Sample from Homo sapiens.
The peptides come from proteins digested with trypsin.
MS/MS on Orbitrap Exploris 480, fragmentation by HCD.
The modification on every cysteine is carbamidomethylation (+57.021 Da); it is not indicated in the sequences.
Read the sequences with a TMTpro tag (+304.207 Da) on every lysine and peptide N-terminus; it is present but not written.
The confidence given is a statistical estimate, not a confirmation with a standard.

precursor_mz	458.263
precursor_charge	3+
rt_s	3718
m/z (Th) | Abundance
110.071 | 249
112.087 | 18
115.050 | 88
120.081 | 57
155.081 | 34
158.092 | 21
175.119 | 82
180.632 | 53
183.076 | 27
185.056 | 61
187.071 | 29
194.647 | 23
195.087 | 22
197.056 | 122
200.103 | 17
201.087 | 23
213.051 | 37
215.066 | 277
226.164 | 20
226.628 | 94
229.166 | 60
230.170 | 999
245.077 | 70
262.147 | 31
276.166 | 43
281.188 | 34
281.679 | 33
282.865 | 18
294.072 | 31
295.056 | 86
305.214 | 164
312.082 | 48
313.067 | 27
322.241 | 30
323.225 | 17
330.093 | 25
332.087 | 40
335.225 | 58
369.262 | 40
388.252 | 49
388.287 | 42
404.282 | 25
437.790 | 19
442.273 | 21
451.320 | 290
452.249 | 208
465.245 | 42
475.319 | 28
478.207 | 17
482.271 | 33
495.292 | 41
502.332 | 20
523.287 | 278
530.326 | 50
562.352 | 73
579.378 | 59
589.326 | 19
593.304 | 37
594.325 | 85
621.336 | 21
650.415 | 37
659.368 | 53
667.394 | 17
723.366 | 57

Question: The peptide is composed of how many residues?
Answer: Peptide length = 7 residues.

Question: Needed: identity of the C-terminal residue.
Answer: The residue is lysine (K).

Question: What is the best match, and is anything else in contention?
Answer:
1. M(+15.99)AAEAQK	0.99

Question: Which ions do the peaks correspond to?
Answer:
m/z 226.164: y1^2
m/z 281.679: y2-NH3^2
m/z 305.214: tag ion
m/z 451.320: y1
m/z 452.249: b1
m/z 495.292: a2
m/z 523.287: b2
m/z 530.326: b3-CH4SO
m/z 562.352: y2-NH3
m/z 579.378: y2
m/z 594.325: b3
m/z 650.415: y3
m/z 659.368: b4-CH4SO
m/z 723.366: b4

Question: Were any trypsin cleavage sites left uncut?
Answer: Zero.

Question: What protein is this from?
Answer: Myosin-6 (MYH6, P13533), residues 1637 to 1643; the same sequence is also encoded elsewhere (other genes: 1).